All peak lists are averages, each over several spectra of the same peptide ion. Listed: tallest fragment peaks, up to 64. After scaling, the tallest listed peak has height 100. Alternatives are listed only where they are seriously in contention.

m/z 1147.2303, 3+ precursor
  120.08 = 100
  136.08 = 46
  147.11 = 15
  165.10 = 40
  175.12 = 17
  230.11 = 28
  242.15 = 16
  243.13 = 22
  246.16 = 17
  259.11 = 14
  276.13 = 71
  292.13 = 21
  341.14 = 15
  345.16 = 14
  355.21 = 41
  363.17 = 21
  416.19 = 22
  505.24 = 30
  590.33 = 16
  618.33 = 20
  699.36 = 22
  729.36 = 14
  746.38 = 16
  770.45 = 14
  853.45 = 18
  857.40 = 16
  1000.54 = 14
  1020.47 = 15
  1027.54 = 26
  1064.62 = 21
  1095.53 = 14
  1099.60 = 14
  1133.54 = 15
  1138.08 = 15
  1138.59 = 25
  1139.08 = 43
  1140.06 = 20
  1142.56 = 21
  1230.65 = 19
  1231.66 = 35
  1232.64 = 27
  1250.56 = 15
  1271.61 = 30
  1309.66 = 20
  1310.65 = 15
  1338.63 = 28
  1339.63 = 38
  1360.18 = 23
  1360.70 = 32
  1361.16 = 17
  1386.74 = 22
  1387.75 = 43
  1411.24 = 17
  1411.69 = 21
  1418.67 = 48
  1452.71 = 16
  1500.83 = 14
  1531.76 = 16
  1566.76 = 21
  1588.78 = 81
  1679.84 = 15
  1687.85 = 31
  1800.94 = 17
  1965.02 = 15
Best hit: LEYQWTN[Deamidated]NIGDANTIGTRPDN[Deamidated]GLLSLGVSYR
Match probability: 0.35
Alternatives: LEYQWTNN[Deamidated]IGDANTIGTRPDN[Deamidated]GLLSLGVSYR, probability 0.25
Localization is not certain.
Assigned peaks (first sequence): 136.08 -> immonium Y, 175.12 -> y1+, 243.13 -> b2+, 590.33 -> y11++, 853.45 -> y16++, 1064.62 -> y10+, 1139.08 -> y22++, 1360.70 -> y26++, 1687.85 -> y16-H2O+, 1800.94 -> y17-H2O+

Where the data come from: Sample organism: Escherichia coli. Fragmentation by HCD.